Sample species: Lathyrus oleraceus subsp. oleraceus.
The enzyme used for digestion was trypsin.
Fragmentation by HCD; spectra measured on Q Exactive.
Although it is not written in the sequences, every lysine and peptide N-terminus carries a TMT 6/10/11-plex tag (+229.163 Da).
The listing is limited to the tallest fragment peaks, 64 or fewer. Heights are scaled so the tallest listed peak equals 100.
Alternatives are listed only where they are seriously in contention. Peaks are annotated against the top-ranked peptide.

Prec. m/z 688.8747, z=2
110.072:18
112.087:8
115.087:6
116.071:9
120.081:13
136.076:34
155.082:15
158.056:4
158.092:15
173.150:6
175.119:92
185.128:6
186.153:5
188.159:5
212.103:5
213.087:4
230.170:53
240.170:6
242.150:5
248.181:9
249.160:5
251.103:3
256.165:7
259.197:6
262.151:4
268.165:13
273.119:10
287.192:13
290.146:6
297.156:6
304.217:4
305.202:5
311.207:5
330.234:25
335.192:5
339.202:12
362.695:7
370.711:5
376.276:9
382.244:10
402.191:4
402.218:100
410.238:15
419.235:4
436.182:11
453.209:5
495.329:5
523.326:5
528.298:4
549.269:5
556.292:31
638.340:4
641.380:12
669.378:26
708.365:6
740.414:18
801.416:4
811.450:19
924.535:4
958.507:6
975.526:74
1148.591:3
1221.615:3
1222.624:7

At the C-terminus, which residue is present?
It is arginine (R).

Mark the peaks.
y1 +R	175.12
y2 +D	290.15
y3 +Y	453.21
y6 +AAL	708.37
y9 +PGI	975.53
b1 +G	287.19
b2 +D	402.22
b4 +PG	556.29
b5 +I	669.38
b6 +A	740.41
b7 +A	811.45
b8 +L	924.54
y1-NH3	158.09
y2-NH3	273.12
y3-NH3	436.18
y4-NH3	549.27
y9-NH3	958.51
a1	259.20
a4	528.30
a5	641.38
PG internal	155.08
IA internal	185.13
DP internal	213.09
GIA internal	242.15
IAA internal	256.17
PGI internal	268.17
PGIA internal	339.20
PGIAA internal	410.24
PGIAAL internal	523.33
imm. R-NH3	112.09
imm. Y	136.08
whole tag	230.17

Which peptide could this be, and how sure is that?
#1 GDPGIAALYDR - confident

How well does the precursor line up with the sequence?
Theoretical m/z 688.8722; mass error +3.6 ppm.

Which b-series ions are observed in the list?
b1, b2, b4, b5, b6, b7 and b8.